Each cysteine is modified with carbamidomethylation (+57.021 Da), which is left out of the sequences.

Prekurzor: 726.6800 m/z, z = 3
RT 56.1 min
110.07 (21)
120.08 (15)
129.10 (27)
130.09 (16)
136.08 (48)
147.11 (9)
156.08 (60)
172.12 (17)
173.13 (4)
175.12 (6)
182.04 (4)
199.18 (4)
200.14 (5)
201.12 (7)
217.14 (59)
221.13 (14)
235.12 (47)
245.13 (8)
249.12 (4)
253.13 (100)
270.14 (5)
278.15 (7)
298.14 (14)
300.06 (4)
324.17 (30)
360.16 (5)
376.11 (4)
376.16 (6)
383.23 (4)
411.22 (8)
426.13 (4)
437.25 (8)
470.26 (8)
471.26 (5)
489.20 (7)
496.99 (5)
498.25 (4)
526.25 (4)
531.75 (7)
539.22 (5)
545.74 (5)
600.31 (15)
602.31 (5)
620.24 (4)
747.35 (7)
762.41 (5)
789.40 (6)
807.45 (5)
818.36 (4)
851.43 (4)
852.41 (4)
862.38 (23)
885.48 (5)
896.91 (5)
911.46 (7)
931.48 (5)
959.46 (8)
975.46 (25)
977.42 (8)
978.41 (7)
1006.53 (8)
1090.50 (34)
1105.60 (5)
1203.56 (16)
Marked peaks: 110.07 Imm-H, 136.08 Imm-Y, 156.08 y(1), 217.14 a(2), 235.12 y(2)-H2O, 245.13 b(2), 253.13 y(2), 324.17 y(3), 360.16 b(3), 426.13 int(DM[Oxidation]Y), 437.25 y(4), 471.26 int(KDNL), 489.20 b(4), 539.22 int(LDM[Oxidation]Y), 545.74 b(9)++, 600.31 y(5), 620.24 b(5), 747.35 y(6), 862.38 y(7), 911.46 y(8)-CH4SO, 975.46 y(8), 977.42 b(8), 1090.50 b(9), 1203.56 b(10)
Candidate sequences:
- MLDEMKDNLLLDM[Oxidation]YLAPH | high
Modifications: oxidation on M13
Formula: C95H152N22O30S3
Error: -1.2 ppm
Intensity explained: 66%
Bonds covered: 14 of 17
Protein: COP9 signalosome complex subunit 1 (GPS1, Q13098)

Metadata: This one is from Homo sapiens. Peptides were fragmented with HCD.